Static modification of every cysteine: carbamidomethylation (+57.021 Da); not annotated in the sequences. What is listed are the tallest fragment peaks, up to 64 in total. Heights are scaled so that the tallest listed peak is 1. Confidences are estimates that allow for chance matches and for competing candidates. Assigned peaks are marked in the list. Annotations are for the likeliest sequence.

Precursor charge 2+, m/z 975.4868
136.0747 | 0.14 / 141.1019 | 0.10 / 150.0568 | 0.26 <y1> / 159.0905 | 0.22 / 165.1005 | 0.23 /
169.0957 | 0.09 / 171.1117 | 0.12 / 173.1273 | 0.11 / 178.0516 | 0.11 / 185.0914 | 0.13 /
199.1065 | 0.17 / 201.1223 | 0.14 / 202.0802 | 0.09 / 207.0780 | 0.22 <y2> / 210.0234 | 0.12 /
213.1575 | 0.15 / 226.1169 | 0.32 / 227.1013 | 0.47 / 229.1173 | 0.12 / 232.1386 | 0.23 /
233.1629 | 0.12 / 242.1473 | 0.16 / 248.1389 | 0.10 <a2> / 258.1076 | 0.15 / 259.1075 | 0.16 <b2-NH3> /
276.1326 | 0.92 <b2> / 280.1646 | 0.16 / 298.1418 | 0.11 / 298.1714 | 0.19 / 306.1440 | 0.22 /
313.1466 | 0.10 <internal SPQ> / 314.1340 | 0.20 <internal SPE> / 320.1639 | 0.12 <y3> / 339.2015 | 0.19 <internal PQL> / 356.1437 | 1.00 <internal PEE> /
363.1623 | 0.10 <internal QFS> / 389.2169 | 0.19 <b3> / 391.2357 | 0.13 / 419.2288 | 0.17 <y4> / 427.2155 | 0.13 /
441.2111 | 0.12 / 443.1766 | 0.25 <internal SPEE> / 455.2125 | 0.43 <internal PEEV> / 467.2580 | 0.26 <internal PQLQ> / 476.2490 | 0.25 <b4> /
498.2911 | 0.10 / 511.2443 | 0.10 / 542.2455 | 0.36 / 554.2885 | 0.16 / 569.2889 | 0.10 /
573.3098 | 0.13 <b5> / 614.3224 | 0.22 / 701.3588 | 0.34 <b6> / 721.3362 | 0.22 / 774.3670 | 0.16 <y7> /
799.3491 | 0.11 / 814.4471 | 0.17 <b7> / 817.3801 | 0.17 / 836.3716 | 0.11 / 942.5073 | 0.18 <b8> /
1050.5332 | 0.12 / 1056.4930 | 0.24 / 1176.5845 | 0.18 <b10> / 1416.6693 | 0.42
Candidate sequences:
1. FQISPQLQFSPEEVLGM 0.99
Mods: none
Bonds covered: 12 of 16
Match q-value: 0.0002
Source protein: Hypoxia up-regulated protein 1 (Hyou1, Q9JKR6)
Residues: 136-152
Species: Mus musculus
Cleavage: one end was not made by the enzyme

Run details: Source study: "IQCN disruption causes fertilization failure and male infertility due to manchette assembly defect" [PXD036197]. organism=Mus musculus. Sample details: strain: C57BL/6J; material: testis; time: 8 weeks of age; extract: calmodulin immunoprecipitation eluate. Digest: trypsin. Spectra from Q Exactive HF. Charge deconvolution was applied to those fragments whose charge was readable.